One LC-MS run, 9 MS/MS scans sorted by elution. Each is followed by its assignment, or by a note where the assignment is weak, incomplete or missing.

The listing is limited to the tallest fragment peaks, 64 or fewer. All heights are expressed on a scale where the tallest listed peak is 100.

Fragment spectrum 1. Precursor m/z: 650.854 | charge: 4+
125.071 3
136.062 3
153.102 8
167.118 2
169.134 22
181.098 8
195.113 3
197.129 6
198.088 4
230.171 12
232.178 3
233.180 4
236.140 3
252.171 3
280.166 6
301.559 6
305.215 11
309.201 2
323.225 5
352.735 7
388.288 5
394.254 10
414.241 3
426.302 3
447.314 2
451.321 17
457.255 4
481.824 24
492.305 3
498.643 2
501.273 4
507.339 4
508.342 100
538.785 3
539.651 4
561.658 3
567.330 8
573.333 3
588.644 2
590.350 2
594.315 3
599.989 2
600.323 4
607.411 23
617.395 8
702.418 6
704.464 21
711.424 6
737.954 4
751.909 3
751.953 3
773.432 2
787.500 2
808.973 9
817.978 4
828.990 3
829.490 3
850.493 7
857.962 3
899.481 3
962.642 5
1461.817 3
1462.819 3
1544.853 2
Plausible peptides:
- [TMTpro]-K[TMTpro]RS[Phospho]PTENVNT[Phospho]PVGK[TMTpro] via the M+1 peak, 0.98
Cleavages seen: 7 of 13; Measured neutral mass: 2599.387 Da (M+1 peak)
What each peak is: int(PV-CO) at 169.134, int(PV) at 197.129, whole tag at 305.215, y4 2+ at 352.735, y5-H3PO4 2+ at 394.254, b2 2+ at 447.314, y1 at 451.321, b3-H3PO4 2+ at 481.824, b7 3+ at 501.273, y2 at 508.342, y3 at 607.411, b7-H3PO4 2+ at 702.418, y4 at 704.464, b8-H3PO4 2+ at 751.953, y5-H3PO4 at 787.500, b9-H3PO4 2+ at 808.973, b9 2+ at 857.962, b10-H3PO4 2+ at 899.481, b3-H3PO4 at 962.642

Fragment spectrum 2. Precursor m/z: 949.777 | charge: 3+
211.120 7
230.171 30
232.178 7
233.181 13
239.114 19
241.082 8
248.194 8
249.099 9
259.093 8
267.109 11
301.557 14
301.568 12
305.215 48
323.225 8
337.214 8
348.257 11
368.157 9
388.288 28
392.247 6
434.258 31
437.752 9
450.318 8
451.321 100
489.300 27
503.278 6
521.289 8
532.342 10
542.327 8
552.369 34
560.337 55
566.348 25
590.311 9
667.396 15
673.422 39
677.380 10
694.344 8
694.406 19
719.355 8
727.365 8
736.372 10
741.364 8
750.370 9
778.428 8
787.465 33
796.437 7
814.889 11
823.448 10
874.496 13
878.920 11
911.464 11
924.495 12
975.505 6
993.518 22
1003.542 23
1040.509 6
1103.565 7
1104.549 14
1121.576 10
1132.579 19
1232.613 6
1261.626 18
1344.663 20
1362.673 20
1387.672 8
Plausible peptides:
- [TMTpro]-PSALNSEEETHEQS[Phospho]TEQDK[TMTpro], 0.90
- [TMTpro]-PSALNSEEETHEQST[Phospho]EQDK[TMTpro], 0.05
The fragments leave the site open.
Cleavages seen: 17 of 18; Measured neutral mass: 2846.309 Da
What each peak is under the best match: int(TH-CO) at 211.120, int(TH) at 239.114, int(EE-H2O) at 241.082, int(HE-H2O) at 249.099, int(EE) at 259.093, int(HE) at 267.109, whole tag at 305.215, int(ETH) at 368.157, y1 at 451.321, b2 at 489.300, a3 at 532.342, b3-H2O at 542.327, b3 at 560.337, y2 at 566.348, b4 at 673.422, y3-NH3 at 677.380, y9-H3PO4 2+ at 694.344, y3 at 694.406, b11-H2O 2+ at 741.364, b11 2+ at 750.370, b5 at 787.465, b12 2+ at 814.889, y4 at 823.448, b6 at 874.496, b13 2+ at 878.920, y5 at 924.495, y6-H3PO4 at 993.518, b7 at 1003.542, y7-H3PO4 at 1121.576, b8 at 1132.579, b9 at 1261.626, b10-H2O at 1344.663, b10 at 1362.673, y9-H3PO4 at 1387.672

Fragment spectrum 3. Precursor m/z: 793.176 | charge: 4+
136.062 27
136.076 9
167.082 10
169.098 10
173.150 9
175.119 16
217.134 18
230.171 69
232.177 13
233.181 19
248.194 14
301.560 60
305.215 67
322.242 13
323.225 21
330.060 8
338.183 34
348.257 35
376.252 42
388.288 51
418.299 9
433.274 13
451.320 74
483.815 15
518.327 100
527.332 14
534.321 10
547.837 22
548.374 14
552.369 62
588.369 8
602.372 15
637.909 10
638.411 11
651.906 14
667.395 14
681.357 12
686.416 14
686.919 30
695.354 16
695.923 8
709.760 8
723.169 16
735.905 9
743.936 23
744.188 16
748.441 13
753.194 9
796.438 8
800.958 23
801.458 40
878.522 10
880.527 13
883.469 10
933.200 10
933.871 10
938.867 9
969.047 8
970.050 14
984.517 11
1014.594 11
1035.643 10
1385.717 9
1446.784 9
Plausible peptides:
- [TMTpro]-AGTK[TMTpro]S[Phospho]PAVS[Phospho]PSK[TMTpro]TSEDTK[TMTpro] via the M+2 peak, 0.95
Cleavages seen: 11 of 17; Measured neutral mass: 3168.675 Da (M+2 peak)
What each peak is: whole tag at 305.215, a1 at 348.257, b1 at 376.252, b2 at 433.274, y1 at 451.320, b4 2+ at 483.815, b5-H3PO4 2+ at 518.327, b3 at 534.321, y2 at 552.369, b7-H3PO4 2+ at 602.372, b8-H3PO4 2+ at 651.906, y3 at 667.395, y4 at 796.438, y9 2+ at 800.958, y9 2+ isotope at 801.458, y5 at 883.469, y13-H3PO4 2+ at 969.047, y6 at 984.517, b5-H3PO4 at 1035.643

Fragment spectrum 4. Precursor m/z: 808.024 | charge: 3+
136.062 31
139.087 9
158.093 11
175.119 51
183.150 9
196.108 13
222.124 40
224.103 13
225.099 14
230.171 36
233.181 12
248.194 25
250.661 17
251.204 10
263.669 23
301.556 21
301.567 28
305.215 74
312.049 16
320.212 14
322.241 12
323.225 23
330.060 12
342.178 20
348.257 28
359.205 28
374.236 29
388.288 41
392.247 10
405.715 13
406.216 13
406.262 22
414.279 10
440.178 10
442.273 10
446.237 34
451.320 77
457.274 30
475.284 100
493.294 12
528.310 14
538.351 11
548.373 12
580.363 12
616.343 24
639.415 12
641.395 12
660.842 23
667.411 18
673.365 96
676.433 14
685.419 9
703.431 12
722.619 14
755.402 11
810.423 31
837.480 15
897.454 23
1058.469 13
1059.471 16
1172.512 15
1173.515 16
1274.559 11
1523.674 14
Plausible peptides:
- [TMTpro]-TSPLT[Phospho]S[Phospho]PTN[Deamidated]C[Carbamidomethyl]SHGGLSPSR via the M+1 peak, 0.90
Cleavages seen: 11 of 18; Measured neutral mass: 2421.050 Da (M+1 peak)
What each peak is: y1-NH3 at 158.093, y1 at 175.119, whole tag at 305.215, y3-NH3 at 342.178, y3 at 359.205, y8 2+ at 405.715, y8 2+ isotope at 406.216, b1 at 406.262, y4 at 446.237, b2-H2O at 475.284, b2 at 493.294, y6 at 616.343, y7 at 673.365, b4-H2O at 685.419, b4 at 703.431, y8 at 810.423, y9 at 897.454, y11 at 1172.512, y11 isotope at 1173.515

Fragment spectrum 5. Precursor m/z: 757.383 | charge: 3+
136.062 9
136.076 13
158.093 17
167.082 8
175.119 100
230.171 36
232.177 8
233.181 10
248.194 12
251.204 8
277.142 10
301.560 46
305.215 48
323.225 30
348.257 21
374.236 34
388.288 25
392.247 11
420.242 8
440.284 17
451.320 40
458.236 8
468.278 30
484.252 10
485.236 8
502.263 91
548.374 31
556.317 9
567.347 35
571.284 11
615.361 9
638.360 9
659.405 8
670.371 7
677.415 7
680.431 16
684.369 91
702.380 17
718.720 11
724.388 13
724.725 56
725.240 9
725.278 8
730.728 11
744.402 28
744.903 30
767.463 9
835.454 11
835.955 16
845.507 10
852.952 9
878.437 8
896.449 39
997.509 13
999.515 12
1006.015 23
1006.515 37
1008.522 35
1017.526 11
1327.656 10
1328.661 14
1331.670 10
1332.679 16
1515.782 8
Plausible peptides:
- [TMTpro]-YVLSSQHRPDIS[Phospho]PTER via the M+1 peak, 0.99
Cleavages seen: 8 of 15; Measured neutral mass: 2269.127 Da (M+1 peak)
What each peak is: Y immonium at 136.076, y1-NH3 at 158.093, y1 at 175.119, whole tag at 305.215, a1 at 440.284, b1 at 468.278, y4-H2O at 484.252, y4-NH3 at 485.236, y4 at 502.263, b2 at 567.347, y5-H3PO4 at 571.284, b8 2+ at 638.360, b3 at 680.431, y6-H3PO4 at 684.369, p-H3PO4 3+ at 724.388, p-H3PO4 3+ isotope at 724.725, b10 2+ at 744.402, b10 2+ isotope at 744.903, b4 at 767.463, b12-H3PO4 2+ at 835.454, b12-H3PO4 2+ isotope at 835.955, y8-H3PO4 at 896.449

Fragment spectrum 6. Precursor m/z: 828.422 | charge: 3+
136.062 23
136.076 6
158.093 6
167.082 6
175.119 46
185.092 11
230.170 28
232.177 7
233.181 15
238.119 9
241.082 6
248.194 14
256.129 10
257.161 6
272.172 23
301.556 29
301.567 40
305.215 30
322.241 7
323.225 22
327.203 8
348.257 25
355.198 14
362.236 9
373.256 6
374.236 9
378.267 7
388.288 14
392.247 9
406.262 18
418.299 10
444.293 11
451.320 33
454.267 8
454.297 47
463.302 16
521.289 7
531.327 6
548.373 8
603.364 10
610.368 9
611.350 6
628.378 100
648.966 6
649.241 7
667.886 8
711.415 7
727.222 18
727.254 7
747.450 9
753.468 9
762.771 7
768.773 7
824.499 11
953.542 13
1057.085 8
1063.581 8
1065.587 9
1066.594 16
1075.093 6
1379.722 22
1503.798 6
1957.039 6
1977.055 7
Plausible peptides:
- [TMTpro]-TK[TMTpro]S[Phospho]PAEEELT[Phospho]PSAVVR via the M+1 peak, 0.90
Cleavages seen: 6 of 15; Measured neutral mass: 2482.244 Da (M+1 peak)
What each peak is: y1-NH3 at 158.093, y1 at 175.119, int(PSA-H2O) at 238.119, int(PSA) at 256.129, y2-NH3 at 257.161, whole tag at 305.215, int(PSAV) at 355.198, y3 at 373.256, a1 at 378.267, b1 at 406.262, y4 at 444.293, int(PSAVV) at 454.267, b3-H3PO4 2+ at 454.297, y5 at 531.327, y6-H2O at 610.368, y6-NH3 at 611.350, y6 at 628.378, y7-H3PO4 at 711.415, y8-H3PO4 at 824.499, y9-H3PO4 at 953.542, y13-H3PO4 at 1379.722

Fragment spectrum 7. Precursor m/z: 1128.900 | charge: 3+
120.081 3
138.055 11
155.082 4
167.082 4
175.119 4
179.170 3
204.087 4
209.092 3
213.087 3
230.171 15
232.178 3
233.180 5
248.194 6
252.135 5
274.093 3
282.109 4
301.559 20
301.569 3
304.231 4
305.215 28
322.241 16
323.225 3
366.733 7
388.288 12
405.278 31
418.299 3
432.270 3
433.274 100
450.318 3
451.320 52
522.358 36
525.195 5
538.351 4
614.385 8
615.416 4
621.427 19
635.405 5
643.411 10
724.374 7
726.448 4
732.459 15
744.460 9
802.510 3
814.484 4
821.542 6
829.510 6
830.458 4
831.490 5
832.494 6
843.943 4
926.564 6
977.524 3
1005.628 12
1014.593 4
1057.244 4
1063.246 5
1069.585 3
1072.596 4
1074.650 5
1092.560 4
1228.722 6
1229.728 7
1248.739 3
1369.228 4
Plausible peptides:
- [TMTpro]-QPLTSPGSVSSSRDSS[Phospho]VPGS[Phospho]PSSIVAK[TMTpro] via the M+2 peak, 0.20
- [TMTpro]-QPLTSPGSVS[Phospho]SSRDSSVPGS[Phospho]PSSIVAK[TMTpro] via the M+2 peak, 0.15
- [TMTpro]-QPLTSPGSVSSSRDS[Phospho]SVPGS[Phospho]PSSIVAK[TMTpro] via the M+2 peak, 0.15
- [TMTpro]-QPLTSPGSVSSS[Phospho]RDSSVPGS[Phospho]PSSIVAK[TMTpro] via the M+2 peak, 0.15
The fragments leave the site open.
Measured neutral mass: 3383.678 Da (M+2 peak)
What each peak is under the best match: int(PG) at 155.082, whole tag at 305.215, a1 at 405.278, b1 at 433.274, y1 at 451.320, y2 at 522.358, a3 at 615.416, y3 at 621.427, b3 at 643.411, b4-H2O at 726.448, b4 at 744.460, y5 at 821.542, b5 at 831.490, b5 isotope at 832.494, b14-NH3 2+ at 843.943, y7 at 1005.628, b8 at 1072.596, y8-H3PO4 at 1074.650, y10-H3PO4 at 1228.722, y10-H3PO4 isotope at 1229.728

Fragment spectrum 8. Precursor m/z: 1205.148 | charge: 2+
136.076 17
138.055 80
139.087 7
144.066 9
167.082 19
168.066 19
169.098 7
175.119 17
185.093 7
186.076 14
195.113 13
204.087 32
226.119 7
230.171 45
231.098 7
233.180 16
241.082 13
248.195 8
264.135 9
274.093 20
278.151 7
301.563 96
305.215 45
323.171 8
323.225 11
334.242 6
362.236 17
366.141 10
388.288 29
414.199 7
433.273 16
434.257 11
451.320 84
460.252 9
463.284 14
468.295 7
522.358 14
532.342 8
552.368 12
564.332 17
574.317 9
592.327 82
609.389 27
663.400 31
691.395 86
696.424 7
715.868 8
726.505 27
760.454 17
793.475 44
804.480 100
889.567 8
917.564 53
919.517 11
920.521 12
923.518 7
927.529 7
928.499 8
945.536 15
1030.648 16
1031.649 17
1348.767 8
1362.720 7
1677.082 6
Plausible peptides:
- [TMTpro]-GTEVIIITTDTS[Phospho]PSGTK[TMTpro] via the M+1 peak, 0.35
- [TMTpro]-GTEVIIIT[Phospho]TDTSPSGTK[TMTpro] via the M+1 peak, 0.30
- [TMTpro]-GTEVIIITT[Phospho]DTSPSGTK[TMTpro] via the M+1 peak, 0.20
- [TMTpro]-GTEVIIITTDT[Phospho]SPSGTK[TMTpro] via the M+1 peak, 0.10
The fragments leave the site open.
Measured neutral mass: 2408.281 Da (M+1 peak)
What each peak is under the best match: int(PS-H2O) at 167.082, int(PS) at 185.093, int(TE) at 231.098, whole tag at 305.215, a1 at 334.242, b1 at 362.236, y1 at 451.320, b2 at 463.284, y2 at 552.368, a3 at 564.332, b3-H2O at 574.317, b3 at 592.327, y3 at 609.389, a4 at 663.400, b4 at 691.395, y4 at 696.424, y5 at 793.475, b5 at 804.480, a6 at 889.567, b6 at 917.564, b7 at 1030.648, b7 isotope at 1031.649

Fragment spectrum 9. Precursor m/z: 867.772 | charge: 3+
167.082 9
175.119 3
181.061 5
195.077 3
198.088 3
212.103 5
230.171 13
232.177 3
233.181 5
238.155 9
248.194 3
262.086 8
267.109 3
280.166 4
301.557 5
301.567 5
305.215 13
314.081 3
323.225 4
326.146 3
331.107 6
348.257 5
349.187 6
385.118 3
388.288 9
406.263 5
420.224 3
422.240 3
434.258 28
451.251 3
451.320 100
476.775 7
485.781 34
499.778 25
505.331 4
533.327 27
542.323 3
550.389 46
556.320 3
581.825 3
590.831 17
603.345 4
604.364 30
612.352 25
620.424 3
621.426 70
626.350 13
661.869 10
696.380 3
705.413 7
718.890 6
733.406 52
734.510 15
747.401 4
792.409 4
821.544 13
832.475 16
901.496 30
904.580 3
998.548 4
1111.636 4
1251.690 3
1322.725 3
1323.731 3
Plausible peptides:
- [TMTpro]-EVAEVS[Phospho]PLS[Phospho]AANM[Oxidation]SIAVK[TMTpro] via the M+1 peak, 0.99
Cleavages seen: 10 of 17; Measured neutral mass: 2600.294 Da (M+1 peak)
What each peak is: int(NM[Oxidation]) at 262.086, whole tag at 305.215, a1 at 406.263, b1 at 434.258, y1 at 451.320, a2 at 505.331, b2 at 533.327, y2 at 550.389, b3 at 604.364, y3 at 621.426, a4 at 705.413, b4 at 733.406, y4 at 734.510, y12-H2O 2+ at 792.409, y5 at 821.544, b5 at 832.475, b6-H3PO4 at 901.496, y6-CH4SO at 904.580, b7-H3PO4 at 998.548, b8-H3PO4 at 1111.636

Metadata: Origin (species): Mus musculus. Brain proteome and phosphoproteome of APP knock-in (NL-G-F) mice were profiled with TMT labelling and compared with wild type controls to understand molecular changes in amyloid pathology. Recorded for this sample: material: brain. Protein cleavage by trypsin. Instrument: Q Exactive HF; fragmentation: HCD.